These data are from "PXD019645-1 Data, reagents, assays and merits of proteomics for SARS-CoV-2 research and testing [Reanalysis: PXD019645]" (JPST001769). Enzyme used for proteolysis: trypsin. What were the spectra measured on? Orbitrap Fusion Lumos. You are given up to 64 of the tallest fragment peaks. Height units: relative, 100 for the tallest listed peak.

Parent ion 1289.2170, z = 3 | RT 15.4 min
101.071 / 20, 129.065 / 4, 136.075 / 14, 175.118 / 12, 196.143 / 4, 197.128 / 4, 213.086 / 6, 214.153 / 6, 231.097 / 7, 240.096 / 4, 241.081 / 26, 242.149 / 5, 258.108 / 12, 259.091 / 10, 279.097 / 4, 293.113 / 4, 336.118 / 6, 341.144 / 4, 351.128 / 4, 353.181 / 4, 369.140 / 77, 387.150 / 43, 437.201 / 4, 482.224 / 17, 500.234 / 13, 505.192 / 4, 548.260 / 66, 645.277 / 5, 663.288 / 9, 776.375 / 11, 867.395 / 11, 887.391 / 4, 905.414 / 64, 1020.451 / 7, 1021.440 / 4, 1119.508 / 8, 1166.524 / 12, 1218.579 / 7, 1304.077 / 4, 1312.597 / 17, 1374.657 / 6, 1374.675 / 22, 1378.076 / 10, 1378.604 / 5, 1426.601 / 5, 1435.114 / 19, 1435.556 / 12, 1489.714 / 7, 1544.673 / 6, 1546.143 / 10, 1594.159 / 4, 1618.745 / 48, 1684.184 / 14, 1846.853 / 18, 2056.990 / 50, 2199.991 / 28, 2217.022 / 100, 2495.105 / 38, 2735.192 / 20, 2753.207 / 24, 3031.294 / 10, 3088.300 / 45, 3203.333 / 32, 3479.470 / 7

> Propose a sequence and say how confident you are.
{"EEQLYDGYDEEYDC[+57.0215]PILDEDRVVDELDNQMR": 0.99}

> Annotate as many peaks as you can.
175.118: y1+ +R | 548.260: y4+ +NQM | 776.375: y6+ +LD | 905.414: y7+ +E | 1020.451: y8+ +D | 1119.508: y9+ +V | 1218.579: y10+ +V | 1374.675: y11+ +R | 1489.714: y12+ +D | 1618.745: y13+ +E | 867.395: y14++ +D | 1846.853: y15+ +L | 2056.990: y17+ +PI | 2217.022: y18+ +C[+57.0215] | 1166.524: y19++ +D | 2495.105: y20+ +Y | 1312.597: y21++ +E | 2753.207: y22+ +E | 3031.294: y24+ +YD | 3088.300: y25+ +G | 1544.673: y25++ | 3479.470: y28+ +LYD | 259.091: b2+ +EE | 387.150: b3+ +Q | 500.234: b4+ +L | 663.288: b5+ +Y | 3203.333: b26+ | 887.391: y7-H2O+ | 2199.991: y18-NH3+ | 1304.077: y21-NH3++ | 2735.192: y22-H2O+ | 241.081: b2-H2O+ | 369.140: b3-H2O+ | 482.224: b4-H2O+ | 645.277: b5-H2O+ | 231.097: a2+ | 214.153: int. QL-CO | 240.096: int. EQ-H2O | 242.149: int. QL | 258.108: int. EQ | 279.097: int. YD | 293.113: int. EY | 336.118: int. YDG | 101.071: imm(Q) | 136.075: imm(Y)

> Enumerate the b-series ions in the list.
b2, b3, b4, b5 and b26.

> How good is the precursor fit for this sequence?
The theoretical m/z is 1289.2158, which gives an error of +1.0 ppm.